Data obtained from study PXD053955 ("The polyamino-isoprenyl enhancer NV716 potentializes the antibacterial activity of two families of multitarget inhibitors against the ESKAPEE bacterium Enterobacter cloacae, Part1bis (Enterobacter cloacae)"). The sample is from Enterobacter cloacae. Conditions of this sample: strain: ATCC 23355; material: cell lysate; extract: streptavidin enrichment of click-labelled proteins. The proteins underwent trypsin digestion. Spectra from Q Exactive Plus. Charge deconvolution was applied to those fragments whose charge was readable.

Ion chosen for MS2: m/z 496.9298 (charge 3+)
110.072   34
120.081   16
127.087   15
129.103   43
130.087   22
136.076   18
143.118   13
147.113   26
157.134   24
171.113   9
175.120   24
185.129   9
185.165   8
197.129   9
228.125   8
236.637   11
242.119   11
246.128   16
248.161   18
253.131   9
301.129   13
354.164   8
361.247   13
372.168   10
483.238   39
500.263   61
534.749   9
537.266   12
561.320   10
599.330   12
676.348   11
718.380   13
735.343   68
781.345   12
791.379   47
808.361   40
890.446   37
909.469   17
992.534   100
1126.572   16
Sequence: KAYHVVDDAELTK 0.99
Modifications: none
Precursor mass error: +3.7 ppm
Bonds covered: 9 of 12
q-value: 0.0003
Measured neutral mass: 1487.768 Da
Peak annotations:
- 500.26: b4
- 791.38: y7
- 129.10: y1-H2O
- 483.24: b4-NH3
- 890.45: y8
- 110.07: imm H
- 147.11: y1
- 130.09: y1-NH3
- 248.16: y2
- 136.08: imm Y
- 1126.57: y10
- 361.25: y3
- 301.13: internal-YH
- 599.33: b5
- 676.35: y6
- 242.12: b4-NH3(2+)
- 372.17: internal-AYH
- 561.32: y5